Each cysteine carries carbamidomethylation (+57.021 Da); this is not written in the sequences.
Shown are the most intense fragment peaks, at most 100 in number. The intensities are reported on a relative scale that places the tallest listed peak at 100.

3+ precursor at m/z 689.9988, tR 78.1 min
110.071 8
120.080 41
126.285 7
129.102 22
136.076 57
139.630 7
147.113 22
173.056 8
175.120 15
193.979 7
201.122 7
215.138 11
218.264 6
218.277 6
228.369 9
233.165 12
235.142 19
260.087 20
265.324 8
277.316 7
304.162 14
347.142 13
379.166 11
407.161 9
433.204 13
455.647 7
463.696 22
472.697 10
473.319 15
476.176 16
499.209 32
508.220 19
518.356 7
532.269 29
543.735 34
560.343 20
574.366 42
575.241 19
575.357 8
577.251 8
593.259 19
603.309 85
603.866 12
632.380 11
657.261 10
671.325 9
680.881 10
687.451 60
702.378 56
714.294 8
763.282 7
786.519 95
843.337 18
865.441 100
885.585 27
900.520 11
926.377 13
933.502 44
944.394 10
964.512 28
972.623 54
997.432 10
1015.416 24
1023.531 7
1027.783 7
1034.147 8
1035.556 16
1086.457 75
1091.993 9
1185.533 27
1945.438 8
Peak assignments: 175.120 -> y1 +R, 304.162 -> y2 +E, 433.204 -> y3 +E, 532.269 -> y4 +V, 603.309 -> y5 +A, 702.378 -> y6 +V, 865.441 -> y7 +Y, 964.512 -> y8 +V, 1035.556 -> y9 +A, 347.142 -> b3-H2O, 714.294 -> b6-H2O, 843.337 -> b7-H2O, 944.394 -> b8-H2O, 472.697 -> b8-H2O²⁺, 1015.416 -> b9-H2O, 508.220 -> b9-H2O²⁺, 1086.457 -> b10-H2O, 543.735 -> b10-H2O²⁺, 1185.533 -> b11-H2O, 110.071 -> imm. H, 120.080 -> imm. F, 136.076 -> imm. Y
Best match: [Acetyl]-QGHFYGETAAVYVAVEER
Posterior probability: 0.99
Modified residues: acetylation on the N-terminus | Formula: C93H134N24O30 | Monoisotopic mass: 2066.9698 Da | Error: +2.3 ppm | Bonds covered: 9 of 17 | Species: Homo sapiens | Residues whose order the peaks leave open: Q1-A9
Probably mixed in: DGSFSVVITGLRK, 2+, precursor 689.89. Ions: 147.113 -> y1, 173.056 -> b2, 260.087 -> b3, 473.319 -> y4, 574.366 -> y5, 593.259 -> b6, 687.451 -> y6, 786.519 -> y7, 885.585 -> y8, 972.623 -> y9

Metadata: Sampled organism(s): Homo sapiens. The proteins underwent trypsin digestion. Note that fragmentation was by HCD.